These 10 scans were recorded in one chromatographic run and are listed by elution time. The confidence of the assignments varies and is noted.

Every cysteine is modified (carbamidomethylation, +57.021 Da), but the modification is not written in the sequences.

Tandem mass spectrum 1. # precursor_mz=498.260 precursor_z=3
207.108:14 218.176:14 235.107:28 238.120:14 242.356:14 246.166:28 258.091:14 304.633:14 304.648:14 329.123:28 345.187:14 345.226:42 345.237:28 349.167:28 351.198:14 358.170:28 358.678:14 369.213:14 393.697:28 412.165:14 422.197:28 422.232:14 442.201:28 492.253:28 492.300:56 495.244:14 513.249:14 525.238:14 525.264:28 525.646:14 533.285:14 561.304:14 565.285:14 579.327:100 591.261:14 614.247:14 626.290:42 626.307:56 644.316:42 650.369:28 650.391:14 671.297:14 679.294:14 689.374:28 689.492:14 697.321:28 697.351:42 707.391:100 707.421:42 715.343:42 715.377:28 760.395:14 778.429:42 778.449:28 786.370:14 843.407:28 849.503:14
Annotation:
* 235.107 = internal SF
* 258.091 = b2
* 329.123 = b3
* 345.187 = y7-H2O 2+
* 345.226 = y3
* 492.253 = precursor-H2O 3+
* 492.300 = y4
* 561.304 = y5-H2O
* 579.327 = y5
* 626.290 = b6-H2O
* 644.316 = b6
* 650.369 = y6
* 689.374 = y7-H2O
* 697.321 = b7-H2O
* 707.391 = y7
* 715.343 = b7
* 778.429 = y8
* 786.370 = b8
* 843.407 = b9
Best hit: PCALTTAAGASFVAR
Match confidence: 99%
Alternatives: none
Backbone bonds with an ion: 9 of 14 | Measured neutral mass: 1491.758 Da | Termini: one end was not made by the enzyme | Order taken from the database: P1-C2, L4-T6, V13-R15

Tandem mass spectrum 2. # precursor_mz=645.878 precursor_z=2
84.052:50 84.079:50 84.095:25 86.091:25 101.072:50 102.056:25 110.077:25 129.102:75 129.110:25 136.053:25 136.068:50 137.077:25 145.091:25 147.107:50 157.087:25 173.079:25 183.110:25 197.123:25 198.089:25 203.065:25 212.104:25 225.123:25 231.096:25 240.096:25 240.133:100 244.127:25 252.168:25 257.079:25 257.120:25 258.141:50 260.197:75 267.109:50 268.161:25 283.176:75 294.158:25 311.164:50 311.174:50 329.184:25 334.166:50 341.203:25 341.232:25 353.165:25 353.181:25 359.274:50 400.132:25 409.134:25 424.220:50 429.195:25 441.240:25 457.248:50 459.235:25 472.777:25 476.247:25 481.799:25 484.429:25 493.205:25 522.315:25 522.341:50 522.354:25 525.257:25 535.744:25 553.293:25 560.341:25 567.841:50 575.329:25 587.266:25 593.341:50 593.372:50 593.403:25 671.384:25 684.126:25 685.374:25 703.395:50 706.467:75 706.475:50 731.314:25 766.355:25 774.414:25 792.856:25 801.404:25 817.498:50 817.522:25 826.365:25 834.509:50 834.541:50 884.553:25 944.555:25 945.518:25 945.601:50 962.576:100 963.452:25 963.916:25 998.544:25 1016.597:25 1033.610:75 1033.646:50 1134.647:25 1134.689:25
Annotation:
* 101.072 = Imm-Q
* 129.102 = a2
* 240.133 = b3-H2O
* 258.141 = b3
* 260.197 = y2
* 311.174 = b4-H2O
* 329.184 = b4
* 359.274 = y3
* 457.248 = b5
* 481.799 = y8 2+
* 522.341 = y4
* 567.841 = y10 2+
* 593.372 = y5
* 706.467 = y6
* 817.498 = y7-NH3
* 834.509 = y7
* 962.576 = y8
* 1016.597 = y9-NH3
* 1033.610 = y9
* 1134.647 = y10
Best hit: GVTAQQIAYVLK
Match confidence: 99%
Alternatives: none
Backbone bonds with an ion: 9 of 11 | Measured neutral mass: 1289.741 Da | Termini: one end was not made by the enzyme | Order taken from the database: G1-V2, L11-K12

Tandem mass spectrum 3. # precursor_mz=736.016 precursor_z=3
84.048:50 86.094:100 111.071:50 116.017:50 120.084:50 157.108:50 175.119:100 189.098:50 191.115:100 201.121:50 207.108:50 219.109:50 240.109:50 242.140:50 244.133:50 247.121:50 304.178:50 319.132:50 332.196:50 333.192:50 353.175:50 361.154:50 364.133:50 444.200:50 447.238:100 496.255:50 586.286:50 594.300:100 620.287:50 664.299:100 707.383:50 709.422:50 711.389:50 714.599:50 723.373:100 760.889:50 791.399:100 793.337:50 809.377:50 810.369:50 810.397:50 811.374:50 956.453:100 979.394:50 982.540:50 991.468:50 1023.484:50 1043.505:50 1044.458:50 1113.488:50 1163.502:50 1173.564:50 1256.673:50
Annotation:
* 86.094 = Imm-L/I
* 157.108 = y1-H2O
* 175.119 = y1
* 191.115 = a2
* 219.109 = b2
* 332.196 = b3
* 353.175 = y6-NH3 2+
* 447.238 = y4
* 594.300 = y5
* 809.377 = y7
* 956.453 = y8
* 1043.505 = y9
Best hit: AFLLQGGDCAESFSQFSANR via the M+1 peak
Match confidence: 90%
Alternatives: none
Backbone bonds with an ion: 8 of 19 | Measured neutral mass: 2205.026 Da (M+1 peak) | Order taken from the database: A1-F2, L4-E11, S14-Q15, S17-N19

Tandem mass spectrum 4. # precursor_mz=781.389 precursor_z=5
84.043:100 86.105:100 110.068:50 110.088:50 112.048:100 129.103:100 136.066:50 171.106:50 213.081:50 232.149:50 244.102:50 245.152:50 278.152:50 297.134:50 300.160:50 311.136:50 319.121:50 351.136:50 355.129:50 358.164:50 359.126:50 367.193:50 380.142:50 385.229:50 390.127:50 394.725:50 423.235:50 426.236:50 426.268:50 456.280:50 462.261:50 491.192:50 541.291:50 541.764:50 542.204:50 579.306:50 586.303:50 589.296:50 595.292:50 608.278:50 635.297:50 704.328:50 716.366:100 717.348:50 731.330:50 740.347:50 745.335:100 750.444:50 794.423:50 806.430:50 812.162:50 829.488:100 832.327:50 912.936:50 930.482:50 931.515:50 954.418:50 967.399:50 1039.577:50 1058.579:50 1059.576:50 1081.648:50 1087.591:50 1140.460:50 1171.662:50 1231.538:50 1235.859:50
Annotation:
* 84.043 = Imm-E-H2O
* 541.764 = b10-NH3 2+
* 704.328 = b6
* 716.366 = y6
* 930.482 = y8
* 1058.579 = y9
* 1059.576 = y9 isotope
* 1171.662 = y10
Best hit: KNNPYSPQGIETNYYLNQNSYNQIQTINQELGR via the M+1 peak
Match confidence: 25%
Alternatives: KNNPYSPQGIETNYYLNQNSYN(deam)QIQTINQELGR (5%); KNNPYSPQGIETN(deam)YYLNQNSYNQIQTINQELGR (5%); KNNPYSPQGIETNYYLNQNTYNQVQTINQELGR via the M+1 peak (5%); another sequence or form (60%)
Measured neutral mass: 3901.909 Da (M+1 peak)

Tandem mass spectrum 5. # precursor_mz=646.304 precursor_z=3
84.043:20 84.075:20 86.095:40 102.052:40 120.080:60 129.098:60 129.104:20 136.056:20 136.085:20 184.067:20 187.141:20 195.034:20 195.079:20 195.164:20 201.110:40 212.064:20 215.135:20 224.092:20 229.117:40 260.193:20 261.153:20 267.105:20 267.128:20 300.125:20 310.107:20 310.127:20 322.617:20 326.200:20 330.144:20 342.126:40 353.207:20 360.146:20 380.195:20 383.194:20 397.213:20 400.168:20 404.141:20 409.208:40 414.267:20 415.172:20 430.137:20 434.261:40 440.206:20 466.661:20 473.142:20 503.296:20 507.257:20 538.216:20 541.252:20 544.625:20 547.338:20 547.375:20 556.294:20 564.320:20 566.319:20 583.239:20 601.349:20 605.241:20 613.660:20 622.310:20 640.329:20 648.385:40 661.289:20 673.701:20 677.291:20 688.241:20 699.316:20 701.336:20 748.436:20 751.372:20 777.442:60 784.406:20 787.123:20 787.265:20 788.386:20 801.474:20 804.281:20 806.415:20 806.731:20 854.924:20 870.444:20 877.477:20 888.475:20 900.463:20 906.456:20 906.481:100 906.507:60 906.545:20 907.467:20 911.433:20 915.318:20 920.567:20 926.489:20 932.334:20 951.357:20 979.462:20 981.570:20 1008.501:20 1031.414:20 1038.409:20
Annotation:
* 84.043 = Imm-E-H2O
* 86.095 = Imm-L/I
* 212.064 = b2-NH3
* 260.193 = y2
* 415.172 = b3
* 434.261 = y4
* 547.338 = y5
* 648.385 = y6
* 777.442 = y7
* 804.281 = b7
* 888.475 = y8-H2O
* 906.481 = y8
* 915.318 = b9-NH3
* 932.334 = b9
* 1031.414 = b10
Best hit: NNWGN(deam)GCAGVEETLSSLK
Match confidence: 90%
Alternatives: none
Backbone bonds with an ion: 9 of 17 | Measured neutral mass: 1935.890 Da | Order taken from the database: N1-W3, G4-C7, A8-G9, L17-K18

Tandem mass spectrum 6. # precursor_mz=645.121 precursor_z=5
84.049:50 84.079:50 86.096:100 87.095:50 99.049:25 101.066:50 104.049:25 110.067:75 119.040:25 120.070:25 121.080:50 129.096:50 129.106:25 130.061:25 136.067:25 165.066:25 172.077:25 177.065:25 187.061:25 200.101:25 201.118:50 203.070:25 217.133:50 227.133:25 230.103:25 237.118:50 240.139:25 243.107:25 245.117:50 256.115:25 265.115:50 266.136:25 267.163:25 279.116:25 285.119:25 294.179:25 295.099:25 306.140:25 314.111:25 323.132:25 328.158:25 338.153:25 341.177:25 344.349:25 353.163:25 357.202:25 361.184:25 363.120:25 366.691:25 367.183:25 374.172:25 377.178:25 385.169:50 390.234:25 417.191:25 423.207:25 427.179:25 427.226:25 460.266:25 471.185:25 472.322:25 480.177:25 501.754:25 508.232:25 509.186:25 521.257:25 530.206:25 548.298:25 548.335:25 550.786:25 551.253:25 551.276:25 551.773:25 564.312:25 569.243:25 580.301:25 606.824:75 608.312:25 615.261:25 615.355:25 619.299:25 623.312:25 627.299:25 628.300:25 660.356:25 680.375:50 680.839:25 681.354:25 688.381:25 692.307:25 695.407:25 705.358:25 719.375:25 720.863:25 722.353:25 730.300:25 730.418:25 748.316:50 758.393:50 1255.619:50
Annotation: none
Best hit: not identified
Measured neutral mass: 3220.569 Da

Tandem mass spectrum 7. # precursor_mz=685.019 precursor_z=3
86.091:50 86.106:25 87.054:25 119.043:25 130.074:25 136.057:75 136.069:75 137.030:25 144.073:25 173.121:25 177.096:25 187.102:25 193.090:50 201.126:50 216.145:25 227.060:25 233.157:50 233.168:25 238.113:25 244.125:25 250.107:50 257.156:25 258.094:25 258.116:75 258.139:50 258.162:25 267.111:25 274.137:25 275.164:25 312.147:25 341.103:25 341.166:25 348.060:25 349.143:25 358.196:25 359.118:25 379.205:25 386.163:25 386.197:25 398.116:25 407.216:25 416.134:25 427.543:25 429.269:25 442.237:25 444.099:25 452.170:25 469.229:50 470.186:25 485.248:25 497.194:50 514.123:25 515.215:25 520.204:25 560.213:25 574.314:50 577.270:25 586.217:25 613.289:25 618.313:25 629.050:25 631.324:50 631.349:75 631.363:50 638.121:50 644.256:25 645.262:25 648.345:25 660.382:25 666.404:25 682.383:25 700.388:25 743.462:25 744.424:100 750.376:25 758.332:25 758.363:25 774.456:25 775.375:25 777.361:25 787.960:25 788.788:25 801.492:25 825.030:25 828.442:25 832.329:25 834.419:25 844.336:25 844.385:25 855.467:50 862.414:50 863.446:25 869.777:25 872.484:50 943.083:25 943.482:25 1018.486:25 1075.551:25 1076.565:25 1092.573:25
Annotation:
* 87.054 = Imm-N
* 341.103 = b3-H2O
* 359.118 = b3
* 416.134 = b4
* 497.194 = b5-H2O
* 515.215 = b5
* 574.314 = y5
* 631.324 = y12-NH3 2+
* 631.349 = y6
* 644.256 = b6-H2O
* 645.262 = b6-NH3
* 744.424 = y7
* 758.332 = b7-NH3
* 775.375 = b7
* 844.385 = b8-H2O
* 855.467 = y8-NH3
* 872.484 = y8
* 1018.486 = b10
* 1075.551 = y10-NH3
* 1092.573 = y10
Best hit: EDNGVFLSVGYQIGEAVQK
Match confidence: 99%
Alternatives: none
Backbone bonds with an ion: 10 of 18 | Measured neutral mass: 2052.035 Da | Termini: one end was not made by the enzyme | Order taken from the database: E1-N3, F6-L7, S8-V9, E15-K19

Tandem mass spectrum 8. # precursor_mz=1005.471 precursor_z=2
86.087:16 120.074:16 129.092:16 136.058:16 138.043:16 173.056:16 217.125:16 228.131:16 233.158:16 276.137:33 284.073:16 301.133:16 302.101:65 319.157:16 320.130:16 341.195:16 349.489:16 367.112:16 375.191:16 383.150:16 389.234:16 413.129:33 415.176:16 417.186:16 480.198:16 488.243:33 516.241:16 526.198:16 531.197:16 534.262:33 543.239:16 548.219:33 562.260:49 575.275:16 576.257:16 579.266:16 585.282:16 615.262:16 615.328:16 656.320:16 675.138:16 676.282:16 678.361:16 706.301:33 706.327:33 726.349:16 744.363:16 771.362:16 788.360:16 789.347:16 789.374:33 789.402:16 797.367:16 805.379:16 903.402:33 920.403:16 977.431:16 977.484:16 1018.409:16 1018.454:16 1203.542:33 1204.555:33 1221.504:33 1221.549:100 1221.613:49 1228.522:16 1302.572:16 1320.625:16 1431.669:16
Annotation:
* 173.056 = b2
* 302.101 = b3
* 319.157 = y3
* 415.176 = b4
* 480.198 = y10-H2O 2+
* 531.197 = y5-NH3
* 534.262 = a5
* 562.260 = b5
* 706.301 = y7
* 771.362 = b7-H2O
* 788.360 = y8-NH3
* 789.374 = b7
* 805.379 = y8
* 920.403 = y9
* 977.431 = y10
* 1203.542 = y12-H2O
* 1204.555 = y12-H2O isotope
* 1221.549 = y12
* 1302.572 = y13-H2O
* 1320.625 = y13
* 1431.669 = y14-NH3
Best hit: N(deam)GELFQVPFGDVSANDDGK
Match confidence: 98%
Alternatives: none
Backbone bonds with an ion: 11 of 18 | Measured neutral mass: 2008.927 Da | Order taken from the database: N1-G2, P8-F9, S13-D16, D17-K19

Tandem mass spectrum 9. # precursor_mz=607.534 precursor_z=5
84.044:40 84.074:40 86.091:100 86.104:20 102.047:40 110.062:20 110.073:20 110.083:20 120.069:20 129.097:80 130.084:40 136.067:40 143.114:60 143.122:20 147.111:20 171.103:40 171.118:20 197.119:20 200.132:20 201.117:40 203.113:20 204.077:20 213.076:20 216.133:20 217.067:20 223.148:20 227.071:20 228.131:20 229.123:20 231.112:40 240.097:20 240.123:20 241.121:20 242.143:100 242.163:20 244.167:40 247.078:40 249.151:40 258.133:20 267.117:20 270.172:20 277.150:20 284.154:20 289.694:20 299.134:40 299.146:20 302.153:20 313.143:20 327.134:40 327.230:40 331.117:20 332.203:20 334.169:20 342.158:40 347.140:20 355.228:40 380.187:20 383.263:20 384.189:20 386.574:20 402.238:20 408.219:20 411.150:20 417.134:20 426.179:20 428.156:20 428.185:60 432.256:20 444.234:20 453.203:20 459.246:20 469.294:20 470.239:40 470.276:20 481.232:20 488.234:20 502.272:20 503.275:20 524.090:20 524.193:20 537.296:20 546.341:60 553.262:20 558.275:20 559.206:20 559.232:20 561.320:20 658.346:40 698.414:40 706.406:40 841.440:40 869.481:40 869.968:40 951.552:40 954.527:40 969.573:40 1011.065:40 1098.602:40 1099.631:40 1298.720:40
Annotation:
* 84.044 = Imm-E-H2O
* 110.073 = Imm-H
* 130.084 = y1-NH3
* 147.111 = y1
* 470.239 = y4
* 706.406 = y13 2+
* 869.481 = y15 2+
* 951.552 = y9-H2O
* 954.527 = y17 2+
* 1011.065 = y18 2+
* 1098.602 = y10
* 1298.720 = y12
Best hit: AVAIPSQDMVLGLYYLSLEKSGVKGEHK via the M+1 peak
Match confidence: 85%
Alternatives: another sequence or form (15%)
Backbone bonds with an ion: 8 of 27 | Measured neutral mass: 3032.634 Da (M+1 peak) | Order taken from the database: A1-V10, G12-L13, S17-L18, E19-K24, G25-H27

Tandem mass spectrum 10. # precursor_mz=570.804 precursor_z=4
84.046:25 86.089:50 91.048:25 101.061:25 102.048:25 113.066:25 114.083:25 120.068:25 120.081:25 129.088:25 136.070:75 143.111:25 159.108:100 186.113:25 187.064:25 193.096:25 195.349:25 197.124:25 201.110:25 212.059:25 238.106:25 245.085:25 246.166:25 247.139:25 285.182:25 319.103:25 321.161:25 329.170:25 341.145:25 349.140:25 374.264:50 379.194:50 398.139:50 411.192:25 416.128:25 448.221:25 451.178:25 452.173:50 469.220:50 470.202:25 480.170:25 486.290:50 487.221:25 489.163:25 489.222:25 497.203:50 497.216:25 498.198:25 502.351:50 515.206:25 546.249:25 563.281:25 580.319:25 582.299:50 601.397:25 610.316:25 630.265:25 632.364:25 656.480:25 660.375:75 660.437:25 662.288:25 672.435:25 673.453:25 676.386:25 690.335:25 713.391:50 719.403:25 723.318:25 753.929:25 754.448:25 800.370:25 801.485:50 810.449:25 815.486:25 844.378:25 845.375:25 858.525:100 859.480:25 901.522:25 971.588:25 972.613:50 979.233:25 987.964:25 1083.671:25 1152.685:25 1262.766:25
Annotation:
* 120.081 = Imm-F
* 486.290 = y9 2+
* 497.203 = b5-H2O
* 515.206 = b5
* 601.397 = y5
* 660.375 = y12 2+
* 662.288 = b6
* 672.435 = y6
* 801.485 = y7
* 844.378 = b8-H2O
* 845.375 = b8-NH3
* 971.588 = y9
Best hit: EDNGVFLSVGYQIGEAVQKVK
Match confidence: 80%
Alternatives: another sequence or form (20%)
Measured neutral mass: 2279.187 Da

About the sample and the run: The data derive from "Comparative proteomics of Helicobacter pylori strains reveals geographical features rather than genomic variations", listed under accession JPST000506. Sample conditions: organism: Helicobacter pylori. The protease used was trypsin.